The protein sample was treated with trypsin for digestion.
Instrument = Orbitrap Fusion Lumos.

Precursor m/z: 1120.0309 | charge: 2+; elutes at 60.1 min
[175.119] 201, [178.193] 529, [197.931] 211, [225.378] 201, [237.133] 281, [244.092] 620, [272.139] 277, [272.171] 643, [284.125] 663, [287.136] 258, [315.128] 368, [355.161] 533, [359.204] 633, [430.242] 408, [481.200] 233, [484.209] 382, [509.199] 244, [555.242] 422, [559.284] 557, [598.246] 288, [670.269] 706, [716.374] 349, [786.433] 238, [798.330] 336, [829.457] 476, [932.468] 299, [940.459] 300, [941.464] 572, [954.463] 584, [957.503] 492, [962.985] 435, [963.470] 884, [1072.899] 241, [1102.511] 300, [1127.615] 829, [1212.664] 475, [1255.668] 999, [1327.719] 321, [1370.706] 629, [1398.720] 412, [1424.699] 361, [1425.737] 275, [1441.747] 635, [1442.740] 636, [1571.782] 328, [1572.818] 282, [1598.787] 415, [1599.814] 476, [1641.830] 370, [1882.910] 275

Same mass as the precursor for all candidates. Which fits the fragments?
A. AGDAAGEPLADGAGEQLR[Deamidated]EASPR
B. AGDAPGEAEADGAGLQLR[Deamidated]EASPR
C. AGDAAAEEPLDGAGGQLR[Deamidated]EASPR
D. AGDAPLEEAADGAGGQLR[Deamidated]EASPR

Select B (AGDAPGEAEADGAGLQLR[Deamidated]EASPR).

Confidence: 0.90
Assigned peaks: 175.119 y1+, 244.092 b3+, 272.171 y2+, 284.125 DAP internal, 287.136 a4+, 315.128 b4+, 355.161 APGE internal, 359.204 y3+, 430.242 y4+, 555.242 PGEAEA internal, 559.284 y5+, 598.246 b7+, 716.374 y6+, 798.330 b9+, 829.457 y7+, 954.463 y19-NH3++, 957.503 y8+, 962.985 y19++, 1127.615 y10+, 1255.668 y12+, 1370.706 y13+, 1424.699 y14-NH3+, 1441.747 y14+, 1442.740 y14+ isotope, 1641.830 y16+